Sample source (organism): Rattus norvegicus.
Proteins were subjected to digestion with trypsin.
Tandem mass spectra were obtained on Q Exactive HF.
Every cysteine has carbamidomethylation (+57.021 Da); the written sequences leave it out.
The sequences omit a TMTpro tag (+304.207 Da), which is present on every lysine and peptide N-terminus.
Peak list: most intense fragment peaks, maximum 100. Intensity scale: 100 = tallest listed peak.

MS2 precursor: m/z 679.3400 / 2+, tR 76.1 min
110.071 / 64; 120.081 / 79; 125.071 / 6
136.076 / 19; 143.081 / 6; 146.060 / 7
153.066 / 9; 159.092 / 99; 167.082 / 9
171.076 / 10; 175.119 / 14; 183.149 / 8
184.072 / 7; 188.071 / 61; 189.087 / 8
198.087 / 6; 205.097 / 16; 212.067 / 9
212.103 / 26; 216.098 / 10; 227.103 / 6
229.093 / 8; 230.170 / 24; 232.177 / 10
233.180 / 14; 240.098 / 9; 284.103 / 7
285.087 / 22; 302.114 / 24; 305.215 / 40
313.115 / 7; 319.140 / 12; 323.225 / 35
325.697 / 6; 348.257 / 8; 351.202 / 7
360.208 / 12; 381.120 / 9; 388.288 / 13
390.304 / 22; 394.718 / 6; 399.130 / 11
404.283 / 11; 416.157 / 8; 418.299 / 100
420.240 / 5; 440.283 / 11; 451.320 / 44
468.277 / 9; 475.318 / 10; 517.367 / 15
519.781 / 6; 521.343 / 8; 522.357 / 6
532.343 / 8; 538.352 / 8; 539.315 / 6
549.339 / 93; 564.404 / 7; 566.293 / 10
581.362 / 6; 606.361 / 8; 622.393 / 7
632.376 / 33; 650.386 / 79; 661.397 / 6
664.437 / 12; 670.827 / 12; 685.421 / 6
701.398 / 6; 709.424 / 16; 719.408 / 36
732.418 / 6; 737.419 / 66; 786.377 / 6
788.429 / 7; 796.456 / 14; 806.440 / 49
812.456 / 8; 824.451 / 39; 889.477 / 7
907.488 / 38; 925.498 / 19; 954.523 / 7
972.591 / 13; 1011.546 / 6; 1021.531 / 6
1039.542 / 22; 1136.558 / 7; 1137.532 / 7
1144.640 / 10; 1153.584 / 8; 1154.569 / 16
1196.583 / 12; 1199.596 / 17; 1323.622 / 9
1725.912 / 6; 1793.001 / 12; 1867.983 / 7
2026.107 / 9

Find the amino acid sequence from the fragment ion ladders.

Precursor neutral mass is 1356.665 Da (m/z 679.3400, charge state 2+).

b series (read from the N-terminus; start 1.007, a proton):
b1 418.299: +417.292 = L/I with the terminal +304.21
b2 549.339: +131.040 = M
b3 650.386: +101.047 = T
b4 737.419: +87.033 = S
b5 824.451: +87.032 = S
b6 925.498: +101.047 = T
b7 1039.542: +114.044 = N
b8 1153.584: +114.042 = N
Delta mass, final b ion to full peptide (MH+ minus water): 186.08 = W

Result: LMTSSTNNW, 1356.667 Da (calculated). Note that the steps do not separate L from I.

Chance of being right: 99%
Assigned peaks:
mz,ion
205.097,y1
319.140,y2
418.299,b1
549.339,b2
650.386,b3
737.419,b4
824.451,b5
925.498,b6
1039.542,b7
1153.584,b8
302.114,y2-NH3
416.157,y3-NH3
632.376,b3-H2O
719.408,b4-H2O
806.440,b5-H2O
907.488,b6-H2O
1021.531,b7-H2O
1136.558,b8-NH3
390.304,a1
521.343,a2
622.393,a3
709.424,a4
796.456,a5
1011.546,a7
670.827,precursor-NH3++
171.076,internal-TS-H2O
189.087,internal-TS
198.087,internal-TN-H2O
216.098,internal-TN
229.093,internal-NN
159.092,immonium W
305.215,tag ion